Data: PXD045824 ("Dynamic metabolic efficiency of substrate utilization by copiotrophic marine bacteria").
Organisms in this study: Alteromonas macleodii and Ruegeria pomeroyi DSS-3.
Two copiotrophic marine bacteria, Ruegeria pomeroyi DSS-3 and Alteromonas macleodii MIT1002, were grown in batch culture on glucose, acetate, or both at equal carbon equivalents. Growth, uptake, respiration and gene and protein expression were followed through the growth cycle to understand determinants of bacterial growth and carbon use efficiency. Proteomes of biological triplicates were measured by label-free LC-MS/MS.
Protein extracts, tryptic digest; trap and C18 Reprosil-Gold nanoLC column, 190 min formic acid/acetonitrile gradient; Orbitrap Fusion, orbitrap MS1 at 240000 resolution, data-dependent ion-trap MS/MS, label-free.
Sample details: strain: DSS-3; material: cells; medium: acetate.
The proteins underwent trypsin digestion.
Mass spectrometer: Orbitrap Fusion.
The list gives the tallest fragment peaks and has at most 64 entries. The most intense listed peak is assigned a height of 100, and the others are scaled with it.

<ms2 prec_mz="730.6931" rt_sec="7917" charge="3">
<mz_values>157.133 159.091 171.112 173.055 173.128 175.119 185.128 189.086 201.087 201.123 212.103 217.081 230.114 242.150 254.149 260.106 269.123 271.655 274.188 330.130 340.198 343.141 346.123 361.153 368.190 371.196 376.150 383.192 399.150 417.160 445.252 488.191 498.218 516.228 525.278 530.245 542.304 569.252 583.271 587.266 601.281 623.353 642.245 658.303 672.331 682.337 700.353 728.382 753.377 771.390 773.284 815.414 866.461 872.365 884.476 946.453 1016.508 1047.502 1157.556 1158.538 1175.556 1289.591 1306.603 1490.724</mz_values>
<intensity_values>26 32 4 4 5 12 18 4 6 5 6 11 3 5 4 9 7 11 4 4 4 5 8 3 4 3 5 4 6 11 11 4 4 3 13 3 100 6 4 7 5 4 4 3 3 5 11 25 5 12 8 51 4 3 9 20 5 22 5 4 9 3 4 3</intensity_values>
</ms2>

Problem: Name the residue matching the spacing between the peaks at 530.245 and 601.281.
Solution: The spacing comes out at 71.036. That corresponds to alanine (A), residue mass 71.037.

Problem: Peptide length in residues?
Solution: It contains 20 residues.

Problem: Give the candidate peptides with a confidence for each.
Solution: ALSEEAVALMQTMSWPGNVR, high, 99%

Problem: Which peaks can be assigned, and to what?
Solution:
a2	157.133
imm. W	159.091
int(AV)	171.112
int(LS-CO)	173.128
y1	175.119
b2	185.128
int(SE-CO)	189.086
int(EA)	201.087
int(LS)	201.123
int(QT-H2O)	212.103
int(SE)	217.081
int(QT)	230.114
int(AVA)	242.150
b3-H2O	254.149
int(MQ)	260.106
int(PGN)	269.123
y5++	271.655
y2	274.188
int(EEA)	330.130
int(MQT-H2O)	343.141
int(SEE)	346.123
int(MQT)	361.153
int(PGNV)	368.190
b4-H2O	383.192
int(SEEA)	417.160
y4	445.252
y5-NH3	525.278
b5	530.245
y5	542.304
b6-H2O	583.271
b6	601.281
b7-H2O	682.337
b7	700.353
y6	728.382
b8-H2O	753.377
b8	771.390
y7	815.414
b9-H2O	866.461
b9	884.476
y8	946.453
y9	1047.502
y10-H2O	1157.556
y10-NH3	1158.538
y10	1175.556
y11	1306.603
y13	1490.724